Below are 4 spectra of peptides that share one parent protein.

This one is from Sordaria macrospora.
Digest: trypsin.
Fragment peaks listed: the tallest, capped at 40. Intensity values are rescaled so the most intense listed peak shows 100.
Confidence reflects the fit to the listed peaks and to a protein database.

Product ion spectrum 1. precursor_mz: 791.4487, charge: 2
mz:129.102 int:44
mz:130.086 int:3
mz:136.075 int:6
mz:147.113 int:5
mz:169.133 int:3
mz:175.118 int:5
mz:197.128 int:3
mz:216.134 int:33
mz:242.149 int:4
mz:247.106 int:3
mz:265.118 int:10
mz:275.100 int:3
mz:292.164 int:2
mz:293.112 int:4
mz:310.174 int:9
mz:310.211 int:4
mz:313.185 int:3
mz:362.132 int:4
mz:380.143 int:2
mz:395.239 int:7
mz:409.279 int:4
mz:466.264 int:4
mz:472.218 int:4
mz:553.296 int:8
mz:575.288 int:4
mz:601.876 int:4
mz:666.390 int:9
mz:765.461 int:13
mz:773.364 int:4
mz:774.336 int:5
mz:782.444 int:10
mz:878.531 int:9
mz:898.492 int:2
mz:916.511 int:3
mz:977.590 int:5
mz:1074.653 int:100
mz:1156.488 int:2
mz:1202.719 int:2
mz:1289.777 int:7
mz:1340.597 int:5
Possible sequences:
1. EYSKPVIVLSGVYK [99%]
Ion assignments: y10 (1074.65), y1-H2O (129.10), internal SK (216.13), a2 (265.12), prec-H2O++ (782.44), y2 (310.17), y8 (878.53), y5 (553.30), y12 (1289.78), imm. Y (136.08), y1 (147.11), y9 (977.59), b2 (293.11), b3-H2O (362.13), internal PVI (310.21), y4 (466.26), internal PVIV (409.28), y11++ (601.88), internal SKP (313.19), y1-NH3 (130.09), b2-H2O (275.10), b8 (916.51), internal PV-CO (169.13), internal PV (197.13), b3 (380.14), y2-H2O (292.16), b8-H2O (898.49)

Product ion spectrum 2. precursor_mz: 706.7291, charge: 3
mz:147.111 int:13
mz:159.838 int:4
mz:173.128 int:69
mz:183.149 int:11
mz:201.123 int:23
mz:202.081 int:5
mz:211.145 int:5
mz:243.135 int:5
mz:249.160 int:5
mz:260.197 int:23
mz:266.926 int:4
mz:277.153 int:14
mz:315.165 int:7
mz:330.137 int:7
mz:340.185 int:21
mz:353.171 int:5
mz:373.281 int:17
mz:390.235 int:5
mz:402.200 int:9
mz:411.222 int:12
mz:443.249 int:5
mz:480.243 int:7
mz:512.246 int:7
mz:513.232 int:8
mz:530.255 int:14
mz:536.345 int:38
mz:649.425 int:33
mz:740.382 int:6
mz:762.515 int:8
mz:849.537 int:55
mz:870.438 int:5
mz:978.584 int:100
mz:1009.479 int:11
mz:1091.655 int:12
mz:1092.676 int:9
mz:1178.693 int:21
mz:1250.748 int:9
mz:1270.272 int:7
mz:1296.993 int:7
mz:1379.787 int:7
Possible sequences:
1. SLNSQPLEASIESLIYLLK [99%]
Ion assignments: y8 (978.58), a2 (173.13), y7 (849.54), y4 (536.35), y5 (649.43), y2 (260.20), b2 (201.12), y10 (1178.69), internal PLE (340.19), y3 (373.28), b5 (530.26), internal IY (277.15), y1 (147.11), internal PLEA (411.22), y9 (1091.66), internal PL-CO (183.15), b10-H2O (1009.48), b4 (402.20), b5-NH3 (513.23), y6 (762.52), b5-H2O (512.25), b3 (315.17), internal NSQ (330.14), b7 (740.38), internal LIY (390.24), internal IESL (443.25), internal PL (211.15), internal LE (243.14), internal IY-CO (249.16), internal NS (202.08)

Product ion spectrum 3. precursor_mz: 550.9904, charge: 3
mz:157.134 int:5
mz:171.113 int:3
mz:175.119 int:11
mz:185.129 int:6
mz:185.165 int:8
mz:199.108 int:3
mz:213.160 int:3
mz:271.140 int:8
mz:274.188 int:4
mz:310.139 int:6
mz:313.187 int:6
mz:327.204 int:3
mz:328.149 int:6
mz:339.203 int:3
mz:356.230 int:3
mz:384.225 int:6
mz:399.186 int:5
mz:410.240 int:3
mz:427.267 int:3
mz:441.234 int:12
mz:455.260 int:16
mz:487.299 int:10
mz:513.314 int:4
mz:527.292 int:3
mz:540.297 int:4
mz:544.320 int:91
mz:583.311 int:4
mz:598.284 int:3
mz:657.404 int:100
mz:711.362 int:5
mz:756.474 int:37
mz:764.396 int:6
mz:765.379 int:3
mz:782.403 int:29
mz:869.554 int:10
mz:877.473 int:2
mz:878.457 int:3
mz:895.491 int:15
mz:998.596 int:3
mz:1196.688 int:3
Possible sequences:
1. LAQAAPTELVIGNVVR [99%]
Ion assignments: y6 (657.40), y5 (544.32), y7 (756.47), b8 (782.40), b5 (455.26), b9 (895.49), internal PTEL (441.23), y1 (175.12), y4 (487.30), y8 (869.55), internal AQA (271.14), internal LV-CO (185.17), b2 (185.13), b4 (384.23), b8-H2O (764.40), internal PTE (328.15), b3 (313.19), internal PTE-H2O (310.14), a2 (157.13), internal APTE (399.19), y2 (274.19), b8-NH3 (765.38), y9 (998.60), internal LV (213.16), y11 (1196.69), internal PT (199.11), y5-NH3 (527.29), y3-NH3 (356.23), b9-NH3 (878.46), a5 (427.27), internal IG (171.11), b9-H2O (877.47)

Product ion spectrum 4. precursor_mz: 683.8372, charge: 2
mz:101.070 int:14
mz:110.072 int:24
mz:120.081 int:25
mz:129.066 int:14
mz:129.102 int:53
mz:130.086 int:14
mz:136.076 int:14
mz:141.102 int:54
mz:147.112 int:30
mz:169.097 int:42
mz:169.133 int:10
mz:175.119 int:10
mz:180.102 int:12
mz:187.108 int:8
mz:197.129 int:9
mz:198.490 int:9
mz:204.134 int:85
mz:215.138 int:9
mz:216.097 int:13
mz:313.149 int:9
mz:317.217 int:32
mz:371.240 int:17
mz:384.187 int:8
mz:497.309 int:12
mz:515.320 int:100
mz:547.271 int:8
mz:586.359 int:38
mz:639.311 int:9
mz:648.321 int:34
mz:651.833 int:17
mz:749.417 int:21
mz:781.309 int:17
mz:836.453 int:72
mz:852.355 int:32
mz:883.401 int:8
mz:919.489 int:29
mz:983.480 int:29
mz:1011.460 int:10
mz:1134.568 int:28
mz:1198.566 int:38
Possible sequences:
1. APSQM(ox)SYAPTLGK [99%]
Ion assignments: y5 (515.32), y2 (204.13), y8 (836.45), a2 (141.10), y1-H2O (129.10), b2 (169.10), y6 (586.36), y11 (1198.57), y12++ (648.32), b8 (852.36), y3 (317.22), y1 (147.11), y9 (983.48), y9-CH4SO (919.49), y7 (749.42), prec-CH4SO++ (651.83), b7 (781.31), y1-NH3 (130.09), imm. Y (136.08), imm. Q (101.07), internal SQ (216.10), y5-H2O (497.31), y12-H2O++ (639.31), internal PSQ (313.15), internal TL-H2O (197.13), internal TL (215.14), y10-H2O++ (547.27), y2-NH3 (187.11), b4 (384.19)

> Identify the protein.
Translation initiation factor eIF2B subunit beta (SMACR_05527, A0A8S8ZTR9).

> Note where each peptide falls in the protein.
APSQMSYAPTLGK (2-14), SLNSQPLEASIESLIYLLK (18-36), LAQAAPTELVIGNVVR (79-94), EYSKPVIVLSGVYK (317-330).

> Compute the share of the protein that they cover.
15% of the sequence (62 out of 413 residues).